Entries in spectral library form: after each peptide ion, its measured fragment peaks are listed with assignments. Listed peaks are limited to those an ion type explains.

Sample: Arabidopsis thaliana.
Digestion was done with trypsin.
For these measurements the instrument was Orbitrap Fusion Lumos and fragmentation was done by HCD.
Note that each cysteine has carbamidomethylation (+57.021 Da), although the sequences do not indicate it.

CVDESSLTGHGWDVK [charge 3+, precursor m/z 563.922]
(110.071,108) immonium H
(129.102,297) y1-H2O
(130.087,91) y1-NH3
(133.043,207) a1
(147.112,298) y1
(217.081,144) internal ES
(232.111,1000) a2
(245.076,220) internal DE
(246.180,434) y2
(260.106,122) b2
(604.311,131) y5
(715.828,100) y13^2
(741.370,100) y6
(798.388,150) y7
(899.437,215) y8
How sure: 0.99

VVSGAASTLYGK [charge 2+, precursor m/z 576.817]
(129.101,119) y1-H2O
(136.075,358) immonium Y
(171.148,1000) a2
(199.143,407) b2
(204.133,116) y2
(216.097,111) internal SGA
(367.197,204) y3
(480.281,103) y4
(668.358,127) y6
(739.397,151) y7
(867.453,143) y9
(954.487,838) y10
How sure: 0.99